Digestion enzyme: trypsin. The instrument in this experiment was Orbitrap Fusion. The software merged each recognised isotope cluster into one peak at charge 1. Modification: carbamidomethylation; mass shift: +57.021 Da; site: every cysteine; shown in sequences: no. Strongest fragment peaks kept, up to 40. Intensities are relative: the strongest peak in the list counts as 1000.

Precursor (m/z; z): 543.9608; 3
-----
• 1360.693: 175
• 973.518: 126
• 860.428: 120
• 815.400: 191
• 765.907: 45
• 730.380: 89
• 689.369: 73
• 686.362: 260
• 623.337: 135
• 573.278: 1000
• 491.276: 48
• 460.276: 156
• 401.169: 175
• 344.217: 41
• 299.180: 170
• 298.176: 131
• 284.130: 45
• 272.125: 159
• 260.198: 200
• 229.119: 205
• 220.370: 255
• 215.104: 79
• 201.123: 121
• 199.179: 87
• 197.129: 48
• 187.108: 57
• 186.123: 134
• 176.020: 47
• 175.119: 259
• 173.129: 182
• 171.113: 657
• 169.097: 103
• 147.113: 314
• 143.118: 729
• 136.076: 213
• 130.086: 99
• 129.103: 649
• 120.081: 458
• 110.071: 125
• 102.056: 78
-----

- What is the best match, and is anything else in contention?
  VAVDSGKLDDAVAELK (99%)

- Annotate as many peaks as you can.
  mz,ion
143.118,a2
171.113,b2
129.103,y1-H2O
147.113,y1
260.198,y2
401.169,int DDAV
1360.693,y13
460.276,y4
623.337,y12²⁺
973.518,y9
860.428,y8
130.086,y1-NH3
730.380,y14²⁺
102.056,immonium E
765.907,y15²⁺

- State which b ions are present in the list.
  b2.